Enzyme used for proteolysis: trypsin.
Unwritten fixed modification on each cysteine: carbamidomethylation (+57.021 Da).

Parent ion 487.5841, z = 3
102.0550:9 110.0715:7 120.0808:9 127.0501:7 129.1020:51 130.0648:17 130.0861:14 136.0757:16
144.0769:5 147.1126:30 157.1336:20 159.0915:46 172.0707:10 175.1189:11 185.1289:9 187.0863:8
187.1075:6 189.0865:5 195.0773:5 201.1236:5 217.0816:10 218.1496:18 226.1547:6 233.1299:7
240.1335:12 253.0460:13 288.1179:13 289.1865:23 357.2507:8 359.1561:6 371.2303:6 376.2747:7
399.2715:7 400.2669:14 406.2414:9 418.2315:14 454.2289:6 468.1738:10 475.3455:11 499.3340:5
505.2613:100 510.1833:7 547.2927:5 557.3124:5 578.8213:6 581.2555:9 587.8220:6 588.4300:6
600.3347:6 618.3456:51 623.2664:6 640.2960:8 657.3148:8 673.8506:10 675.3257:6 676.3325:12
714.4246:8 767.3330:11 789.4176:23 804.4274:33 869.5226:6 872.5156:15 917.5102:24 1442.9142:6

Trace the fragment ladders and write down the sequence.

Precursor m/z 487.5841 at 3+ works out to 1459.730 Da neutral mass.

y ions: C-terminus first, starting mass water plus a proton (19.018):
y1 147.1126: +128.0948 = K
y2 218.1496: +71.0370 = A
y3 289.1865: +71.0369 = A
y4 418.2315: +129.0450 = E
y5 505.2613: +87.0298 = S
y6 618.3456: +113.0843 = L/I
y7 804.4274: +186.0818 = W
y8 917.5102: +113.0828 = L/I
Step from the last y ion to MH+: 543.23 = a gap that this step does not resolve

b fragments, read from the N-terminus, starting with one proton (1.007):
b2 172.0707: +171.0634 = a mass that would fit G + N
b(n) 657.3148: +485.2441 = a gap that this step does not resolve

Across the two ladders, b 172.0707 to the complement of y 917.5102: 372.16 = perhaps W + W

Result: {171.0634}{372.16}LWLSEAAK, incomplete where a mass is shown. Any L could be I.

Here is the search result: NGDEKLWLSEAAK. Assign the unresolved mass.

NG accounts for the 171.0634 gap (calc. 171.064).
DEK accounts for the 372.16 gap (calc. 372.164).
The peptide's calculated mass is 1459.731 Da.

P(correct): 0.99
Fragment assignments:
505.2613,y5
618.3456,y6
129.1020,y1-18
159.0915,immonium W
804.4274,y7
147.1126,y1
917.5102,y8
289.1865,y3
218.1496,y2
130.0861,y1-17
418.2315,y4
288.1179,int(SEA)
673.8506,y12^2
172.0707,b2
217.0816,int(SE)
102.0550,immonium E
640.2960,b6-17
657.3148,b6
359.1561,int(SEAA)
578.8213,y10-18^2
600.3347,y6-18
371.2303,int(EKL)
587.8220,y10^2
144.0769,a2
189.0865,int(SE-28)
201.1236,y2-17